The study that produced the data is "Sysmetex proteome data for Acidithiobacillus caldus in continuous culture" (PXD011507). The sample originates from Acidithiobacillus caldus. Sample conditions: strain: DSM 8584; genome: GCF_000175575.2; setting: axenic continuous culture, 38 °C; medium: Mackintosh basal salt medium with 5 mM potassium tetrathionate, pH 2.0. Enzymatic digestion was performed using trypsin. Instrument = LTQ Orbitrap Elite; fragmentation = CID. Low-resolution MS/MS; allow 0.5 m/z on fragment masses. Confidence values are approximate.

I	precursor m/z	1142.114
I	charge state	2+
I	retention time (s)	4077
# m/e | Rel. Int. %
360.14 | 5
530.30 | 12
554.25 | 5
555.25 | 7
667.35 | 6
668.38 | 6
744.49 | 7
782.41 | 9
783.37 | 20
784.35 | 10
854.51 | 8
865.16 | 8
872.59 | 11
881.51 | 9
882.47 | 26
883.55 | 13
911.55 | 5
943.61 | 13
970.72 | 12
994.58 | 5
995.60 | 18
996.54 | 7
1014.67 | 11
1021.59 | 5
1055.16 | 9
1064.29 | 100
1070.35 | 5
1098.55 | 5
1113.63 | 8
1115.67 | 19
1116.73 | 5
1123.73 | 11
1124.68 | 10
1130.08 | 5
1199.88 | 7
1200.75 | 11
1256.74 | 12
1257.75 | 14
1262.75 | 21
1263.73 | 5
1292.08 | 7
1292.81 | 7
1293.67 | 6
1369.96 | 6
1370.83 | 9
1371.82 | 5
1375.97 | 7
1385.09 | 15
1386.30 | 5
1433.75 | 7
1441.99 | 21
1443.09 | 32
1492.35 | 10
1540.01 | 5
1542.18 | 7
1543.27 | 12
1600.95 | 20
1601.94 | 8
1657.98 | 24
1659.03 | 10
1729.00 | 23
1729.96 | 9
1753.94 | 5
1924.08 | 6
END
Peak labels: {"y3 +GQR": 360.14, "y5 +GI": 530.30, "y7 +TL": 744.49, "y8 +Q": 872.59, "y9 +A": 943.61, "y10 +A": 1014.67, "y11 +T": 1115.67, "y12 +F": 1262.75, "y13 +L": 1375.97, "y15 +PQ": 1600.95, "y16 +G": 1657.98, "y17 +A": 1729.00, "y17++": 865.16, "y21++": 1064.29, "y22++ +V": 1113.63, "b6": 555.25, "b11": 1021.59, "b16": 1540.01, "b18 +TL": 1753.94, "b20 +GI": 1924.08, "y8-H2O": 854.51, "y21-H2O++": 1055.16, "y11 13C": 1116.73, "y12 13C": 1263.73, "y15 13C": 1601.94, "y16 13C": 1659.03, "y17 13C": 1729.96}
Peptide: GVPDSVAGPQLFTAAQTLGIGQR [99%]
Modified residues: none
Formula: C100H163N29O32
Calculated monoisotopic mass: 2282.2019 Da
Intensity explained: 49%
From protein: Cation-binding protein (BAE27_11685, A0A1E7YKK3)
Protein positions: 20-42
Observed mass: 2282.213 Da
Stretches of unproven order: P3-V6, P9-Q10, T17-L18, G19-I20, G21-R23